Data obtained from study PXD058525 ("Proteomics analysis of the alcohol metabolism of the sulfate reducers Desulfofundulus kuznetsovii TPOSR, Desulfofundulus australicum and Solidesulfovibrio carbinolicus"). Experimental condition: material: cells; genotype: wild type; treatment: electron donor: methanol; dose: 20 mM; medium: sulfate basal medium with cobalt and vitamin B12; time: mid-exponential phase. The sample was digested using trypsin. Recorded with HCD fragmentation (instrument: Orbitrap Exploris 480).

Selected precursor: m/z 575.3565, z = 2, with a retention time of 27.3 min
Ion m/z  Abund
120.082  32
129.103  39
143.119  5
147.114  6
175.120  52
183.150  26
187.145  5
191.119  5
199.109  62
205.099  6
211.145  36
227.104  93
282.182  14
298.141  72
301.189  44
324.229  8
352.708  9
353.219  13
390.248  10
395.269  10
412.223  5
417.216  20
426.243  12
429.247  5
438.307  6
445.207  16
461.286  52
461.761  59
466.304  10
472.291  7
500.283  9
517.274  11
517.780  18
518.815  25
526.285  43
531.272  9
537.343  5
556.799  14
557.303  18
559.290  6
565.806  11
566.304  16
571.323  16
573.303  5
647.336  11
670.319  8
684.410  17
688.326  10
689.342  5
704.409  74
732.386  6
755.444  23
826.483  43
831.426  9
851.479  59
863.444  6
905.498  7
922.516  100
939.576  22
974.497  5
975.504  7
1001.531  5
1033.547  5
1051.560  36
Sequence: LPLAALAAQPGK
Estimated confidence: 0.99
Modified residues: none
Molecular formula: C53H92N14O14
Theoretical neutral mass: 1148.6917 Da
Explained intensity: 27%
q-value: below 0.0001
From protein: Biopolymer transporter Tol (C3Y92_06515, A0A4P6HLT8)
Position in protein: 91-102
Precursor neutral mass: 1148.698 Da
Order not shown by the fragments: P10-G11
Ion assignments:
147.114 → y1
301.189 → y3
429.247 → y4
500.283 → y5
571.323 → y6
684.410 → y7
755.444 → y8
826.483 → y9
939.576 → y10
518.815 → y11^2+
211.145 → b2
324.229 → b3
395.269 → b4
466.304 → b5
129.103 → y1-H2O
412.223 → y4-NH3
183.150 → a2
438.307 → a5
282.182 → int PLA
353.219 → int PLAA
537.343 → int PLAALA